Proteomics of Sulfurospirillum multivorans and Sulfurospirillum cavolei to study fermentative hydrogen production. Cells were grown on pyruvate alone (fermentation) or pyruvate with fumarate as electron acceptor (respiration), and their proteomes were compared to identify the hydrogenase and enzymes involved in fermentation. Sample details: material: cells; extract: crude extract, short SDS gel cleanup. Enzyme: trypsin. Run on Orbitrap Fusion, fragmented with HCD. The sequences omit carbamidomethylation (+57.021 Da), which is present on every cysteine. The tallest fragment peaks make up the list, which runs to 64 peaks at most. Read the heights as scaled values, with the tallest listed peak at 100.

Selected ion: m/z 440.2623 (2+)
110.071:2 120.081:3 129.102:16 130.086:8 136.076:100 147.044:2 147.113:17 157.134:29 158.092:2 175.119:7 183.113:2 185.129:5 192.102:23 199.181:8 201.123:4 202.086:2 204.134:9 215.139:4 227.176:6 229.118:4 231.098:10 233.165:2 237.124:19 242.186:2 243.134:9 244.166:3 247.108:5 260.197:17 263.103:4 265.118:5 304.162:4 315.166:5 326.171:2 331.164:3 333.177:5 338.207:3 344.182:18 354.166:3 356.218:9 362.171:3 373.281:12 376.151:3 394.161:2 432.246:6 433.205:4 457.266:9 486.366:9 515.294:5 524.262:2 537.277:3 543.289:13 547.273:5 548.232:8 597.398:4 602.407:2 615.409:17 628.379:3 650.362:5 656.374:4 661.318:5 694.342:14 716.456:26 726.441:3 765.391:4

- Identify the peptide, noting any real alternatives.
  YTEILLK
Reliability: 99%

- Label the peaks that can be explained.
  {"y1-H2O": 129.102, "y1-NH3": 130.086, "imm. Y": 136.076, "y1": 147.113, "IL-CO internal": 199.181, "EI-CO internal": 215.139, "IL internal": 227.176, "TE internal": 231.098, "a2": 237.124, "y2-H2O": 242.186, "EI internal": 243.134, "b2-H2O": 247.108, "y2": 260.197, "b2": 265.118, "TEI-H2O internal": 326.171, "EIL-H2O internal": 338.207, "TEI internal": 344.182, "EIL internal": 356.218, "y3": 373.281, "b3-H2O": 376.151, "b3": 394.161, "TEIL internal": 457.266, "y4": 486.366, "y5-H2O": 597.398, "y5": 615.409, "y6": 716.456}
Probable second peptide in the scan: AIFDVEGK, 2+, precursor 439.74. Ions: b2 185.129, y2 204.134, y3 333.177, y4 432.246, y5 547.273, y6 694.342